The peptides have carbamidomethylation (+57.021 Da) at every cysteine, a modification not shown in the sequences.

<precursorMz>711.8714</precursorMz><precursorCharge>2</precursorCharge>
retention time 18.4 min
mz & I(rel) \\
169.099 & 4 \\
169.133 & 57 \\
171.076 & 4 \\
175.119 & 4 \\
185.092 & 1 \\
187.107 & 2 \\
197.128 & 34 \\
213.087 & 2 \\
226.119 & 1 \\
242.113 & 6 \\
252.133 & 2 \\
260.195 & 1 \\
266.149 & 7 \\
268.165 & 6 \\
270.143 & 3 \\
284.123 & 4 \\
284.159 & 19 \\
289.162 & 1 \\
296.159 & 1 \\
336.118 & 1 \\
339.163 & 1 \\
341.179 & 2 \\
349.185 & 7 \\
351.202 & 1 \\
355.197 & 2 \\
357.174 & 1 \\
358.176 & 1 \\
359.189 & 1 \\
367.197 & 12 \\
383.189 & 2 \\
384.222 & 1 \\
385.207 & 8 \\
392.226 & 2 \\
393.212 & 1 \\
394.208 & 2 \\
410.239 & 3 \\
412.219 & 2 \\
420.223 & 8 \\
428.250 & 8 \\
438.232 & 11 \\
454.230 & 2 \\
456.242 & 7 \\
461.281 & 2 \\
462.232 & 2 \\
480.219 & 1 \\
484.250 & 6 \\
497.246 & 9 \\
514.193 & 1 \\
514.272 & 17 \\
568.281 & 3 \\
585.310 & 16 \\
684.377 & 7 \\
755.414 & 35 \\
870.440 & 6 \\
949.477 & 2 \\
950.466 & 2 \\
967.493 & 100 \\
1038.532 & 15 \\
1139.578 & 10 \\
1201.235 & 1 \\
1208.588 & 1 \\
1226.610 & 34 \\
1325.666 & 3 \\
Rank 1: PVSTAPDAVAPQNR - very strong, 99%
Modified residues: none; Formula: C60H99N19O21; Calculated mass: 1421.7263 Da; Precursor mass error: +1.4 ppm; Cleavages seen: 12 of 13; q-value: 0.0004; Precursor neutral mass: 1421.728 Da
Peak assignments: AP internal = 169.099; a2 = 169.133; y1 = 175.119; PD-CO internal = 185.092; VS internal = 187.107; b2 = 197.128; PD internal = 213.087; PQ internal = 226.119; TAP-H2O internal = 252.133; b3-H2O = 266.149; VAP internal = 268.165; TAP internal = 270.143; APD internal = 284.123; b3 = 284.159; y2 = 289.162; STAP internal = 357.174; VSTA internal = 359.189; b4-H2O = 367.197; PDAV internal = 383.189; b4 = 385.207; a5 = 428.250; b5-H2O = 438.232; PDAVA internal = 454.230; b5 = 456.242; y9²⁺ = 484.250; y4-NH3 = 497.246; y4 = 514.272; y5-NH3 = 568.281; y5 = 585.310; y6 = 684.377; y7 = 755.414; y8 = 870.440; y9-H2O = 949.477; y9-NH3 = 950.466; y9 = 967.493; y10 = 1038.532; y11 = 1139.578; y12 = 1226.610; y13 = 1325.666

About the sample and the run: Proteolytic enzyme: trypsin. Acquisition details: instrument Q Exactive, fragmentation HCD.